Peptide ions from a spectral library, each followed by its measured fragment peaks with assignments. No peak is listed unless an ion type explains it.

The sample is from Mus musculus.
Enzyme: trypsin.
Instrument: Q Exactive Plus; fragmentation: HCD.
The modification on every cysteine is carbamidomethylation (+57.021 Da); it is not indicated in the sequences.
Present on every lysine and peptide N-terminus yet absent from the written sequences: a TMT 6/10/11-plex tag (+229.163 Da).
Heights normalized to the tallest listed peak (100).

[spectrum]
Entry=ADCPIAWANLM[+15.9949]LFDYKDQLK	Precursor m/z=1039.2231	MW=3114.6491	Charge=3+
n	M/Z	relative abundance (%)	Ion
1	230.169	100	intact tag
2	416.233	84	b2
3	1018.221	71	prec-64(3+)+i
4	857.435	50	b6
5	376.274	46	y1
6	626.885	44	y6(2+)
7	159.091	40	imm W
8	576.263	36	b3
9	617.416	33	y3
10	786.398	32	b5
11	1017.886	28	prec-64(3+)
12	301.206	19	b1
13	548.268	18	a3
14	758.402	16	a5
15	273.211	15	a1
16	183.149	14	int. PI-28
17	489.358	13	y2
18	732.443	12	y4
19	673.315	11	b4
20	258.123	10	int. AW
21	1043.515	9	b7
22	282.180	8	int. PIA
23	136.075	8	imm Y
24	1114.549	8	b8
25	120.081	7	imm F
26	211.143	7	int. PI
27	371.173	7	int. CPI
28	1228.594	7	b9
29	829.441	6	a6
30	1252.763	6	y6
31	1367.791	6	y7
32	600.389	6	y3-17
33	1015.517	6	a7
34	636.354	5	int. DYK
35	1089.699	5	y5
36	684.399	5	y7(2+)
37	1033.548	5	prec-17(3+)
38	186.087	5	int. AN
39	372.165	5	int. WAN
40	228.133	5	int. NL
Confidence in the match: 0.99

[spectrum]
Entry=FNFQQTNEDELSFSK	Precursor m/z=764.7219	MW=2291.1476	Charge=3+
n	M/Z	relative abundance (%)	Ion
1	230.169	100	intact tag
2	376.274	88	y1
3	463.306	57	y2
4	697.404	47	y4
5	120.080	43	imm F
6	766.405	34	b4
7	491.279	31	b2
8	610.376	29	y3
9	638.346	22	b3
10	894.462	21	b5
11	216.097	11	int. TN
12	245.076	11	int. ED
13	102.055	11	imm E
14	244.092	11	int. NE
15	101.071	11	imm Q
16	810.487	11	y5
17	377.238	9	b1
18	201.122	7	int. LS
19	226.081	7	int. NE-18
20	212.102	7	int. QT-18
21	995.510	6	b6
22	738.410	6	a4
23	227.065	6	int. ED-18
24	230.112	6	int. QT
25	359.118	5	int. NED
26	217.081	5	int. ED-28
27	866.465	5	a5
Confidence in the match: 0.99

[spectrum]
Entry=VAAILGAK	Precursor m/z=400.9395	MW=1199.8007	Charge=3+
n	M/Z	relative abundance (%)	Ion
1	471.311	100	b3
2	584.395	49	b4
3	504.332	48	y3
4	376.274	40	y1
5	230.169	31	intact tag
6	487.305	23	y3-17
7	329.237	16	b1
8	443.316	11	a3
9	556.400	8	a4
10	244.156	8	y3-17(2+)
11	301.242	7	a1
12	486.323	6	y3-18
13	617.416	5	y4
14	372.279	4	a2
15	697.477	2	b5
16	252.670	2	y3(2+)
Confidence in the match: 0.95